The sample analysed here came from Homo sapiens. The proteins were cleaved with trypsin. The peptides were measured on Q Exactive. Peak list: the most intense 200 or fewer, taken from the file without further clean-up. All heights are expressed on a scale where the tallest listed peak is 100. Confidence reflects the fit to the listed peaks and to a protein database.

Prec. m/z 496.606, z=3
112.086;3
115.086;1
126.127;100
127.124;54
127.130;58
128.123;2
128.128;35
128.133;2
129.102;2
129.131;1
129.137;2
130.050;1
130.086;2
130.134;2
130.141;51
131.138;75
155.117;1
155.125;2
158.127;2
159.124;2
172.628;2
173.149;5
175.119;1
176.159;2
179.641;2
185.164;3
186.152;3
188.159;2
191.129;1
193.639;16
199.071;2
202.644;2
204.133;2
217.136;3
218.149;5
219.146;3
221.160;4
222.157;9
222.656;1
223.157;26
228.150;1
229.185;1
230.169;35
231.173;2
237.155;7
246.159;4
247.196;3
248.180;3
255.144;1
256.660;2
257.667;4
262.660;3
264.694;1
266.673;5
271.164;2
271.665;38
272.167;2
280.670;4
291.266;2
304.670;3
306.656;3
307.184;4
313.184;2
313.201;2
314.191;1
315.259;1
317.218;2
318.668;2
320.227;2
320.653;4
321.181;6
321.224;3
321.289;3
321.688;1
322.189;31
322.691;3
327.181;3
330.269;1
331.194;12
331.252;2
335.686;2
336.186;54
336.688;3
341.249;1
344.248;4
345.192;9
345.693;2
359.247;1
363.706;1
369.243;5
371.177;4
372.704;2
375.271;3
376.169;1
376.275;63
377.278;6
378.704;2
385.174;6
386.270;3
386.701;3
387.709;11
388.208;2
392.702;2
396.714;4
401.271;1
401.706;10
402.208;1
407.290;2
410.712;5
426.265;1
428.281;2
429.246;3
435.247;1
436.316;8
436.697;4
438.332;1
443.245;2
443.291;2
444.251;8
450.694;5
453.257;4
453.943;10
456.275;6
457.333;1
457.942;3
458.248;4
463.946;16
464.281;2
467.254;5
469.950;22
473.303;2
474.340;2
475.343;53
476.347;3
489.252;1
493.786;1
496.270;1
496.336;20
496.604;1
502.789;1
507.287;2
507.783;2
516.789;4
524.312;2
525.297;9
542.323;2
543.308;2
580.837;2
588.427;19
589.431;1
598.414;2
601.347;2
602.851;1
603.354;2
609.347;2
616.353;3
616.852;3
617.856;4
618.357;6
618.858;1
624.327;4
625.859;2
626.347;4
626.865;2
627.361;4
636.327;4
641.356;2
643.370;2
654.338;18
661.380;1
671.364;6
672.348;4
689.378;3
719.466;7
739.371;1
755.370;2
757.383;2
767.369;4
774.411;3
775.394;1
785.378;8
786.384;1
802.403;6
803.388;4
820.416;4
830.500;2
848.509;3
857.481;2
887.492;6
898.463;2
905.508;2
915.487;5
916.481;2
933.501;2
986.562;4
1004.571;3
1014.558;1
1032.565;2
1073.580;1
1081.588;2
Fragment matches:
112.086,imm(R-NH3)
126.127,reporter
127.124,reporter
127.130,reporter
128.123,reporter
128.128,reporter
128.133,reporter
129.131,reporter
129.137,reporter
130.134,reporter
130.141,reporter
131.138,reporter
193.639,b1^2
228.150,b2-H2O^2
230.169,whole tag
231.173,whole tag 13C
237.155,b2^2
271.665,b3-H3PO4^2
272.167,b3-H3PO4^2 13C
320.653,b3^2
336.186,b4-H3PO4^2
336.688,b4-H3PO4^2 13C
359.247,y1-NH3
376.169,b4-H2O^2
376.275,y1
377.278,y1 13C
385.174,b4^2
386.270,b1
401.706,b5-H3PO4^2
402.208,b5-H3PO4^2 13C
450.694,b5^2
456.275,b2-NH3
457.333,y2-H2O
458.248,b6-H3PO4^2
463.946,p-H3PO4^3
464.281,p-H3PO4^3 13C
473.303,b2
475.343,y2
476.347,y2 13C
496.604,p^3
502.789,y7-H3PO4^2
507.783,b7-H3PO4^2
542.323,b3-H3PO4
588.427,y3
589.431,y3 13C
671.364,b4-H3PO4
719.466,y4
802.403,b5-H3PO4
830.500,y5-H2O
848.509,y5
915.487,b6-H3PO4
1014.558,b7-H3PO4
Plausible peptides:
1. [TMT6plex]-RSS[Phospho]EMLVK[TMT6plex]: 0.99
Modifications: a TMT 6/10/11-plex tag on the N-terminus, phosphorylation on S3 and a TMT 6/10/11-plex tag on K8 | Chemical formula: C55[13C]8H113N14[15N]2O20PS | Calculated monoisotopic mass: 1486.7984 Da | Intensity explained: 59% | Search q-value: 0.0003 | From protein: Kinesin light chain 2 (KLC2, Q9H0B6) | Residues: 555-562 | Taxon: Homo sapiens | Stretches of unproven order: none